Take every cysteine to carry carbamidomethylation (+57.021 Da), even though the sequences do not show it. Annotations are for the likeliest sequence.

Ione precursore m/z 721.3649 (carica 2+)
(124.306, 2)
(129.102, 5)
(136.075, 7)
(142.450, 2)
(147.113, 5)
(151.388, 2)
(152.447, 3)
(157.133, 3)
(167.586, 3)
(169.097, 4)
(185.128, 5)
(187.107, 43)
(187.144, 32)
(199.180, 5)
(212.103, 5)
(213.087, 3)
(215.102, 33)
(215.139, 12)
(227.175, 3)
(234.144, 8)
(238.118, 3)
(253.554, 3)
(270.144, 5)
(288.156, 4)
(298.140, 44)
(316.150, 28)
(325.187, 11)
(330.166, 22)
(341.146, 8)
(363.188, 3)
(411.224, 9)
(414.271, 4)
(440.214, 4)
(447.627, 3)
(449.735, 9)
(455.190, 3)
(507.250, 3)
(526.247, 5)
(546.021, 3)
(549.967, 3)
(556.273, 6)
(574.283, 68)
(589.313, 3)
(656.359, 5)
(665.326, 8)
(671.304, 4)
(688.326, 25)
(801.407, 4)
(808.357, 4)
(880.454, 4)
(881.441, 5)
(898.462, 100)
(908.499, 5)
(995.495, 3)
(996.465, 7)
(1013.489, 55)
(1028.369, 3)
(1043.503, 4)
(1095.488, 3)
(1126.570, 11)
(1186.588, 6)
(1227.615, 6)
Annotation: y1 +K at 147.11 | y2 +S at 234.14 | y3 +E at 363.19 | y5 +PN at 574.28 | y6 +N at 688.33 | y7 +L at 801.41 | y8 +P at 898.46 | y8²⁺ at 449.74 | y9 +D at 1013.49 | y9²⁺ at 507.25 | y10 +I at 1126.57 | y11 +T at 1227.62 | b2 +DV at 215.10 | b3 +T at 316.15 | y1-H2O at 129.10 | y5-H2O at 556.27 | y6-NH3 at 671.30 | y8-H2O at 880.45 | y8-NH3 at 881.44 | y9-NH3 at 996.47 | b3-H2O at 298.14 | b4-H2O at 411.22 | b5-H2O at 526.25 | a2 at 187.11 | a3 at 288.16 | internal TI-CO at 187.14 | internal NP at 212.10 | internal DP at 213.09 | internal TI at 215.14 | internal PLN at 325.19 | internal TID at 330.17 | internal PNE at 341.15 | internal DPLN at 440.21 | internal NPNE at 455.19 | internal PLNPNE at 665.33
Leading candidate: DVTIDPLNPNESK (secure, 99%)
Mods: none; Calculated mass: 1440.7096 Da; Precursor error: +3.9 ppm; Share of listed intensity explained: 86%; Backbone bonds with an ion: 10 of 12; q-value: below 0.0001; From protein: CARDB domain-containing protein (Fjoh_0549, A5FMI0); Organism: Flavobacterium johnsoniae; Measured neutral mass: 1440.715 Da; Residues whose order the peaks leave open: D1-V2, P9-N10

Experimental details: Organism of origin: Flavobacterium johnsoniae UW101. Sample conditions: strain: UW101; extract: SDS-PAGE gel bands, trypsin digest. Protease for the digest: trypsin. Which instrument? Orbitrap Fusion Lumos.